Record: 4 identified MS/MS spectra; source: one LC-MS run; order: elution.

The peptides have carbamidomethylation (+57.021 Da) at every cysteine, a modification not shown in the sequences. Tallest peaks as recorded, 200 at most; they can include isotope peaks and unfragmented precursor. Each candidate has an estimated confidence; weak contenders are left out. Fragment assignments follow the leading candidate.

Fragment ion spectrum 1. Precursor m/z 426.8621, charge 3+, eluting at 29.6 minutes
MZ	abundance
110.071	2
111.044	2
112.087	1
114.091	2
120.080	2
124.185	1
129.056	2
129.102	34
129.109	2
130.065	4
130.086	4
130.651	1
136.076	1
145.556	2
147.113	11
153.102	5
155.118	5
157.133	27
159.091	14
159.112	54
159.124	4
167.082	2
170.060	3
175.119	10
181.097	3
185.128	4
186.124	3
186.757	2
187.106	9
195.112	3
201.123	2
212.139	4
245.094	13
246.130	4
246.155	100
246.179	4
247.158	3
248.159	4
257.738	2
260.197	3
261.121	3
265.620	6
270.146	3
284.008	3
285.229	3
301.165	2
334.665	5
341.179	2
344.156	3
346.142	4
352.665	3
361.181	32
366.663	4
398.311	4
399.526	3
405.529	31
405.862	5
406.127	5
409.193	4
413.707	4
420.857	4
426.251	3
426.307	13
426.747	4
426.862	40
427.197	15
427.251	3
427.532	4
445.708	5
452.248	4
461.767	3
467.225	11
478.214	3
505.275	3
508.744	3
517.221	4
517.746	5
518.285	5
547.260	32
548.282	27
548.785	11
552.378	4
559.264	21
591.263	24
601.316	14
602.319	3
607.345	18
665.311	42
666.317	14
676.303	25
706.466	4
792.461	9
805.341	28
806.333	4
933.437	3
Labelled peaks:
* 175.119 = y1+ +R
* 246.155 = y2+ +A
* 361.181 = y3+ +D
* 181.097 = y3++
* 547.260 = y4+ +W
* 676.303 = y5+ +E
* 805.341 = y6+ +E
* 933.437 = y7+ +K
* 467.225 = y7++
* 517.746 = y8++ +T
* 591.263 = y9++ +M[+15.9949]
* 245.094 = b2+ +PM[+15.9949]
* 346.142 = b3+ +T
* 366.663 = b6++ +KEE
* 517.221 = b8++ +WD
* 344.156 = y3-NH3+
* 265.620 = y4-NH3++
* 508.744 = y8-H2O++
* 559.264 = y9-CH4SO++
* 405.529 = p-CH4SO+++
* 420.857 = p-H2O+++
* 426.862 = p+++
* 112.087 = immonium R-NH3
* 159.091 = immonium W
* 247.158 = y2+ isotope
* 405.862 = p-CH4SO+++ isotope
* 427.197 = p+++ isotope
* 427.532 = p+++ 2nd isotope
Proposed peptides:
* PM[+15.9949]TKEEWDAR (prob. 0.99)
Stretches of unproven order: none

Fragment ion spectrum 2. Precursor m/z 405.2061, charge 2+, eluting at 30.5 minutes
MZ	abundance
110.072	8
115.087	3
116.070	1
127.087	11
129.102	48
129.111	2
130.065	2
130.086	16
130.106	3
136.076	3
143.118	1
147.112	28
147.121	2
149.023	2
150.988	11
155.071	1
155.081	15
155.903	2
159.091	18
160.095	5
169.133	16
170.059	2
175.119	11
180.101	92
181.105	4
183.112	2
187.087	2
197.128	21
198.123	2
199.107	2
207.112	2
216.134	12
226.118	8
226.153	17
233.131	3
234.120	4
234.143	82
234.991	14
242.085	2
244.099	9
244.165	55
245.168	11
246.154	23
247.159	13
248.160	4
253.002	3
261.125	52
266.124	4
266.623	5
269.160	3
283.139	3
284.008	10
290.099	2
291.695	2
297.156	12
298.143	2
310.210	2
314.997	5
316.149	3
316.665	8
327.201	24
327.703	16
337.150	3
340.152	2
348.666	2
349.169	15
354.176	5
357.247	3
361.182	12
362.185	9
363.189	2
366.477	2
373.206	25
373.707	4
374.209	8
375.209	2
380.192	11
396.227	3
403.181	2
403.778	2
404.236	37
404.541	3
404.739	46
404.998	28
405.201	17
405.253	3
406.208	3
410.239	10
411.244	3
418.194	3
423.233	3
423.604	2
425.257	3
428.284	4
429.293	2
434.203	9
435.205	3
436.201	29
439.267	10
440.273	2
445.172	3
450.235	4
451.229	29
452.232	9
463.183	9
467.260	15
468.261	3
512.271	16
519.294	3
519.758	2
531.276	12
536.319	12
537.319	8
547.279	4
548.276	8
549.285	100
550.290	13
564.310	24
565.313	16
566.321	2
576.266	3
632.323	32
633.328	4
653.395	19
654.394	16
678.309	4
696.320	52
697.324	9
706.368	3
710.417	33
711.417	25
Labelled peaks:
* 147.112 = y1+ +K
* 234.143 = y2+ +S
* 349.169 = y3+ +D
* 436.201 = y4+ +S
* 549.285 = y5+ +L
* 696.320 = y6+ +M[+15.9949]
* 348.666 = y6++
* 261.125 = b2+ +LM[+15.9949]
* 576.266 = b5+ +LSD
* 129.102 = y1-H2O+
* 130.086 = y1-NH3+
* 216.134 = y2-H2O+
* 418.194 = y4-H2O+
* 531.276 = y5-H2O+
* 632.323 = y6-CH4SO+
* 678.309 = y6-H2O+
* 316.665 = y6-CH4SO++
* 340.152 = y6-NH3++
* 197.128 = b2-CH4SO+
* 310.210 = b3-CH4SO+
* 512.271 = b5-CH4SO+
* 233.131 = a2+
* 373.206 = p-CH4SO++
* 290.099 = SDS internal
* 316.149 = LSD internal
* 403.181 = LSDS internal
* 463.183 = M[+15.9949]LSD internal
* 373.707 = p-CH4SO++ isotope
* 550.290 = y5+ isotope
* 633.328 = y6-CH4SO+ isotope
* 697.324 = y6+ isotope
Proposed peptides:
* LM[+15.9949]LSDSK (prob. 0.99)
Stretches of unproven order: none

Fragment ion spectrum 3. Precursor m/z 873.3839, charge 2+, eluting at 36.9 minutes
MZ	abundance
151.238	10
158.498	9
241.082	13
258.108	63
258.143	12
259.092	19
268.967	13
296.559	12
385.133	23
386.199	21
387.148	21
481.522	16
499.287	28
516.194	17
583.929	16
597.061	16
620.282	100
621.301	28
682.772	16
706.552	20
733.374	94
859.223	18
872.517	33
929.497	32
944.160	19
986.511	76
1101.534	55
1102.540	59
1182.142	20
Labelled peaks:
* 620.282 = y5+
* 733.374 = y6+ +L
* 929.497 = y8+ +PV
* 986.511 = y9+ +G
* 1101.534 = y10+ +D
* 258.108 = b3+ +[+42.0106]-SAG
* 387.148 = b4+ +E
* 516.194 = b5+ +E
* 258.143 = y2-NH3+
* 386.199 = y3-H2O+
* 241.082 = EE-H2O internal
* 259.092 = EE internal
* 1102.540 = y10+ isotope
Proposed peptides:
* [+42.0106]-SAGEEEDGPVLTDEQK (prob. 0.99)
Stretches of unproven order: S1-G3, P9-V10, T12-K16

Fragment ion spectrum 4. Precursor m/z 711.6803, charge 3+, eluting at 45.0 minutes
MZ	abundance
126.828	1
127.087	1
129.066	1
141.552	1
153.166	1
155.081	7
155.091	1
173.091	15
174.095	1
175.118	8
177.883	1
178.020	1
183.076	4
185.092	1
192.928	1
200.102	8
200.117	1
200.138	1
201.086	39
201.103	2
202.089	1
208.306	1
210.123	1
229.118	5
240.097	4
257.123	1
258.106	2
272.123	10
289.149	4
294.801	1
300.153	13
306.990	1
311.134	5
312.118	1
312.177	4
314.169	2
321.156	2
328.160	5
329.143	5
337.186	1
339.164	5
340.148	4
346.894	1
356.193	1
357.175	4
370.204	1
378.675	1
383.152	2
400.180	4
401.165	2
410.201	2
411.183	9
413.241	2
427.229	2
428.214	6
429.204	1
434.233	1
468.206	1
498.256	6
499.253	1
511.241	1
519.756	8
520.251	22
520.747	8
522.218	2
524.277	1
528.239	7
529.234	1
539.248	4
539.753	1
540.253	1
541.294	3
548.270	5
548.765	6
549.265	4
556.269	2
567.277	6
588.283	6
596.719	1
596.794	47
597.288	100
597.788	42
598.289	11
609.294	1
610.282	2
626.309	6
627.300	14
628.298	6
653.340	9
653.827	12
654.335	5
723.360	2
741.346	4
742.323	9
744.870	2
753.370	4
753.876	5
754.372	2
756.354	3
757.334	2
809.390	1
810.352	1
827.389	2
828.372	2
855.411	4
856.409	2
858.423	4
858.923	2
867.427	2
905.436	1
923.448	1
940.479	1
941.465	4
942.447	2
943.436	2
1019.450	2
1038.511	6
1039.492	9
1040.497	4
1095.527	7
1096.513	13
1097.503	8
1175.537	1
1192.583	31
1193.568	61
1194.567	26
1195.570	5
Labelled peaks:
* 175.118 = y1+ +R
* 312.177 = y2+ +H
* 498.256 = y3+ +W
* 742.323 = y5+ +DQ[+0.9840]
* 855.411 = y6+ +L
* 428.214 = y6++
* 942.447 = y7+ +S
* 1039.492 = y8+ +P
* 520.251 = y8++
* 1096.513 = y9+ +G
* 548.765 = y9++
* 1193.568 = y10+ +P
* 597.288 = y10++
* 653.827 = y11++ +L
* 753.876 = y13++ +EA
* 867.427 = y15++ +QV
* 201.086 = b2+ +AE
* 272.123 = b3+ +A
* 400.180 = b4+ +Q
* 528.239 = b5+ +Q
* 627.300 = b6+ +V
* 756.354 = b7+ +E
* 827.389 = b8+ +A
* 940.479 = b9+ +L
* 511.241 = y8-H2O++
* 1175.537 = y10-H2O+
* 588.283 = y10-H2O++
* 744.870 = y13-H2O++
* 858.423 = y15-H2O++
* 183.076 = b2-H2O+
* 383.152 = b4-NH3+
* 609.294 = b6-H2O+
* 610.282 = b6-NH3+
* 809.390 = b8-H2O+
* 810.352 = b8-NH3+
* 923.448 = b9-NH3+
* 173.091 = a2+
* 127.087 = PG-CO internal
* 155.081 = PG internal
* 185.092 = PS internal
* 200.102 = AQ internal
* 229.118 = VE internal
* 257.123 = QQ internal
* 300.153 = VEA internal
* 311.134 = EAQ-H2O internal
* 314.169 = EAL internal
* 328.160 = AQQ internal
* 329.143 = EAQ internal
* 339.164 = PGPS internal
* 356.193 = QQV internal
* 357.175 = QVE internal
* 413.241 = VEAL internal
* 427.229 = AQQV internal
* 567.277 = PGPSLD internal
* 174.095 = a2+ isotope
* 202.089 = b2+ isotope
* 549.265 = y9++ isotope
* 597.788 = y10++ isotope
* 598.289 = y10++ 2nd isotope
* 628.298 = b6+ isotope
* 654.335 = y11++ isotope
* 754.372 = y13++ isotope
* 856.409 = y6+ isotope
* 858.923 = y15-H2O++ isotope
* 1040.497 = y8+ isotope
* 1194.567 = y10+ isotope
* 1195.570 = y10+ 2nd isotope
Proposed peptides:
* AEAQQVEALPGPSLDQ[+0.9840]WHR (prob. 0.99)
Stretches of unproven order: A1-E2, D15-Q16

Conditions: Organism: Homo sapiens. The digesting enzyme was trypsin. Peptides were fragmented with HCD.